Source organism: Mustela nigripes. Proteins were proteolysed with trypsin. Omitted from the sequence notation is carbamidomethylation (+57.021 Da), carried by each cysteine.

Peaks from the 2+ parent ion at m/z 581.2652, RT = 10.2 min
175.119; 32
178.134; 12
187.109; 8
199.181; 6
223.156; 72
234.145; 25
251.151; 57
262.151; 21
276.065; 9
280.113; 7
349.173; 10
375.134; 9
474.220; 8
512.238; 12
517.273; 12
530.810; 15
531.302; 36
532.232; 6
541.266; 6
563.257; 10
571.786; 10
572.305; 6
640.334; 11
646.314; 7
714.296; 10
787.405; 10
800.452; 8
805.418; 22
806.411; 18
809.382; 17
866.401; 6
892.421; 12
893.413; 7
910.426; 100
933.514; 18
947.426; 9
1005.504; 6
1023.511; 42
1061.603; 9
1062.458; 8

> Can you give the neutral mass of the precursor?
1160.516 Da = 2 × (m/z − 1.00728).

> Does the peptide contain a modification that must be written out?
Yes. Present: deamidation on N7.

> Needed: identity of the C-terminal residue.
K, that is, lysine.

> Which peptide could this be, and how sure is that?
  VDCFKYN(+0.98)SK | confident, 98%

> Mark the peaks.
| m/z | ion |
|---|---|
| 187.109 | a2 |
| 234.145 | y2 |
| 349.173 | y3 |
| 375.134 | b3 |
| 474.220 | y7^2 |
| 512.238 | y4 |
| 640.334 | y5 |
| 787.405 | y6 |
| 947.426 | y7 |
| 1062.458 | y8 |

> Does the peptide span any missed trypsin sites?
1 left uncut: after K5.

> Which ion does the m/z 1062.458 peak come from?
The ion at m/z 1062.458 is y8, corresponding to the last 8 residues (DCFKYNSK), charge 1+.